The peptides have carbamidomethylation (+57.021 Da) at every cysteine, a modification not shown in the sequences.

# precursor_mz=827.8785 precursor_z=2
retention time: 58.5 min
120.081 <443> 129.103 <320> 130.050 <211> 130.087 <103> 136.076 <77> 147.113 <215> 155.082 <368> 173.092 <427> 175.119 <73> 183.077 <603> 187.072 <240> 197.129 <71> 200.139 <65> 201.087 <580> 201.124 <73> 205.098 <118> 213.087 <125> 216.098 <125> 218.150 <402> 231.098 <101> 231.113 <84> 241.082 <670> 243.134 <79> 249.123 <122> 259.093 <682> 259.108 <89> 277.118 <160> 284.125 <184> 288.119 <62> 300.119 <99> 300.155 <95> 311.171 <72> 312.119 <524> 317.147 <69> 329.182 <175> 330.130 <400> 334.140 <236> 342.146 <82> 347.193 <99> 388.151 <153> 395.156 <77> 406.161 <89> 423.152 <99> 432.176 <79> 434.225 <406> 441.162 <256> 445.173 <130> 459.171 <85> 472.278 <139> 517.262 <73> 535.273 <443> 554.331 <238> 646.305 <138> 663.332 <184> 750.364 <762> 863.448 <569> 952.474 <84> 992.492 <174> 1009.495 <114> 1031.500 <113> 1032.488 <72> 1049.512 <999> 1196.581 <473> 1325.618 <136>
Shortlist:
#1 EAEEFGELSQTSEAK | very high
PTMs: none
Monoisotopic mass: 1653.7370 Da
Mass error: +3.3 ppm
Share of listed intensity explained: 84%
Cleavages seen: 13 of 14
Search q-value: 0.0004
Precursor neutral mass: 1653.742 Da
Order not shown by the fragments: E1-A2
Peak labels: 120.081 imm. F, 129.103 y1-18, 130.087 y1-17, 147.113 y1, 173.092 a2, 183.077 b2-18, 187.072 GE internal, 200.139 y2-18, 201.087 b2, 201.124 y2-17, 205.098 FG internal, 216.098 SQ internal, 218.150 y2, 231.098 EE-28 internal, 241.082 EE-18 internal, 243.134 EL internal, 249.123 EF-28 internal, 259.093 EE internal, 259.108 EF-18 internal, 277.118 EF internal, 288.119 SEA internal, 300.155 GEL internal, 312.119 b3-18, 317.147 SQT internal, 329.182 y3-18, 330.130 b3, 334.140 EFG internal, 347.193 y3, 388.151 EEF-18 internal, 406.161 EEF internal, 434.225 y4, 441.162 b4-18, 459.171 b4, 517.262 y5-18, 535.273 y5, 646.305 y6-17, 663.332 y6, 750.364 y7, 863.448 y8, 992.492 y9, 1031.500 y10-18, 1032.488 y10-17, 1049.512 y10, 1196.581 y11, 1325.618 y12

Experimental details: Sample conditions: organism: Montipora capitata; material: coral tissue and skeletal matrix. Proteolysis: trypsin. Acquired on Q Exactive with HCD.